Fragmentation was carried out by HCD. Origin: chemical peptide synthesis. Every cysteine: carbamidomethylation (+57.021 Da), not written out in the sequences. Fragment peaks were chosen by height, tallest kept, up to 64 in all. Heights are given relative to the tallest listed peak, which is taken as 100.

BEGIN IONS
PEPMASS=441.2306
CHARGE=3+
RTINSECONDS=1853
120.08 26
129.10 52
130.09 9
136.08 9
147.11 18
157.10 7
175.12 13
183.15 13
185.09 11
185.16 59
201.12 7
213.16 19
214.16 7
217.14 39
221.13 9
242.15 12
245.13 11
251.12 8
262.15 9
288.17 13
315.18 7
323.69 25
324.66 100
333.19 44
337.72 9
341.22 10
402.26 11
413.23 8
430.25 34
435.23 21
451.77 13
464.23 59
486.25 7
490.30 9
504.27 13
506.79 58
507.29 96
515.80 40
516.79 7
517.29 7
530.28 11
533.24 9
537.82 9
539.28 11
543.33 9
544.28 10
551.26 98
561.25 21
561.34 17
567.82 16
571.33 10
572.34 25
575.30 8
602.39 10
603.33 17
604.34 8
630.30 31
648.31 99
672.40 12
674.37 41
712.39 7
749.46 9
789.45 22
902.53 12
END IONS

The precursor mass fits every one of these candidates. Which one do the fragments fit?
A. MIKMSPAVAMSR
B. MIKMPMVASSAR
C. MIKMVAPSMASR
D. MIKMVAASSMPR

The answer is C. In terms of matched b and y ions, the counts are 6 for A, 5 for B, 12 for C and 8 for D.

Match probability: 99%
Fragment annotation: 324.66 is y6^2 | 648.31 is y6 | 551.26 is y5 | 464.23 is y4 | 333.19 is y3 | 674.37 is b6 | 217.14 is a2 | 430.25 is KMVA internal | 630.30 is y6-H2O | 435.23 is precursor-H2O^3 | 603.33 is b5 | 504.27 is b4 | 175.12 is y1 | 530.28 is y10-H2O^2 | 185.09 is PS internal | 539.28 is y10^2 | 245.13 is b2 | 262.15 is y2 | 486.25 is b4-H2O | 157.10 is PS-CO internal | 315.18 is y3-H2O